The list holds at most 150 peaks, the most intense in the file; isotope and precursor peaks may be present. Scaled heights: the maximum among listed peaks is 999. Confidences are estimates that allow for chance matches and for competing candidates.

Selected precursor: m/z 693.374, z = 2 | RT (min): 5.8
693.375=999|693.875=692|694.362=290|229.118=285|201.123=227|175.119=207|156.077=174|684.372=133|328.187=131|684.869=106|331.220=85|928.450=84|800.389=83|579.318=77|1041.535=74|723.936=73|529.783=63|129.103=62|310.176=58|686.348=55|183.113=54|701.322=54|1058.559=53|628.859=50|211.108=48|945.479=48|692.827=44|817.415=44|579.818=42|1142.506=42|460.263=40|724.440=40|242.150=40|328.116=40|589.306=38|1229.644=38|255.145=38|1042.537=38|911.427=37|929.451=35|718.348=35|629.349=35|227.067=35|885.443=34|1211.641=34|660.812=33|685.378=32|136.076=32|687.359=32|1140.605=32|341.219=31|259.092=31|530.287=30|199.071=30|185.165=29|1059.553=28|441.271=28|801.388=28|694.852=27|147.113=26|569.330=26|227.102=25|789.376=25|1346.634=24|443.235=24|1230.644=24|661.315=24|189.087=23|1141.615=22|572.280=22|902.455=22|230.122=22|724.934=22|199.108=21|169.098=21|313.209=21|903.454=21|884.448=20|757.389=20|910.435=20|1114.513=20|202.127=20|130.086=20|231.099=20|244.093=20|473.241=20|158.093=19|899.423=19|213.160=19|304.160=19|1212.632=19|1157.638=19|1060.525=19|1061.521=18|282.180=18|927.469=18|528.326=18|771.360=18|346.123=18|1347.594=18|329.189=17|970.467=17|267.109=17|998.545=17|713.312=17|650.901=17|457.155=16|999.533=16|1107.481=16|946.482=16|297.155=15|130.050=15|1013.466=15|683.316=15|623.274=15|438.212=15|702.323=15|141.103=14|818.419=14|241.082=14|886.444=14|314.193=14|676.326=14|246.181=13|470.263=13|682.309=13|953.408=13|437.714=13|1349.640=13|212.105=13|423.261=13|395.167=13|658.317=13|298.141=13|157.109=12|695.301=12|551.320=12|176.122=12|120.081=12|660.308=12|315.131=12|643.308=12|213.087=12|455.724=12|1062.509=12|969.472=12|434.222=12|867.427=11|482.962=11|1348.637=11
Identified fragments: 175.119 [y1 +R]; 331.220 [y2 +R]; 460.263 [y3 +E]; 589.306 [y4 +E]; 718.348 [y5 +E]; 817.415 [y6 +V]; 945.479 [y7 +Q]; 473.241 [y7 2+]; 1058.559 [y8 +L]; 529.783 [y8 2+]; 1157.638 [y9 +V]; 579.318 [y9 2+]; 229.118 [b2 +EV]; 328.187 [b3 +V]; 441.271 [b4 +L]; 569.330 [b5 +Q]; 157.109 [y1-H2O]; 158.093 [y1-NH3]; 313.209 [y2-H2O]; 314.193 [y2-NH3]; 443.235 [y3-NH3]; 572.280 [y4-NH3]; 701.322 [y5-NH3]; 800.389 [y6-NH3]; 927.469 [y7-H2O]; 928.450 [y7-NH3]; 1041.535 [y8-NH3]; 1140.605 [y9-NH3]; 211.108 [b2-H2O]; 310.176 [b3-H2O]; 423.261 [b4-H2O]; 551.320 [b5-H2O]; 201.123 [a2]; 684.372 [precursor-H2O 2+]; 693.375 [precursor 2+]; 185.165 [VL-CO internal]; 213.160 [VL internal]; 231.099 [EE-CO internal]; 241.082 [EE-H2O internal]; 242.150 [LQ internal]; 259.092 [EE internal]; 341.219 [VLQ internal]; 470.263 [LQVE internal]; 176.122 [y1 isotope]; 202.127 [a2 isotope]; 230.122 [b2 isotope]; 329.189 [b3 isotope]; 530.287 [y8 2+ isotope]; 579.818 [y9 2+ isotope]; 684.869 [precursor-H2O 2+ isotope]; 693.875 [precursor 2+ isotope]; 702.323 [y5-NH3 isotope]; 801.388 [y6-NH3 isotope]; 818.419 [y6 isotope]; 929.451 [y7-NH3 isotope]; 946.482 [y7 isotope]; 1042.537 [y8-NH3 isotope]; 1059.553 [y8 isotope]; 1141.615 [y9-NH3 isotope]
Hits:
* EVVLQVEEERR [0.99]
Formula: C58H100N18O21
Matched intensity: 64%
Protein match: Myosin-14 (MYH14, Q7Z406)
Residues: 1870-1880
Species: Homo sapiens
Neutral mass: 1384.733 Da
Order taken from the database: E1-V2

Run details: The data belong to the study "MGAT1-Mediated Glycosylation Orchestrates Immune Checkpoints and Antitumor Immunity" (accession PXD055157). Derived from Homo sapiens. Conditions of this sample: strain: MDA-MB-468; material: cell lysate; extract: anti-Flag immunopurification, on-bead digest. Proteins were cut into peptides with trypsin. Note that the data were acquired on Q Exactive Plus with HCD fragmentation.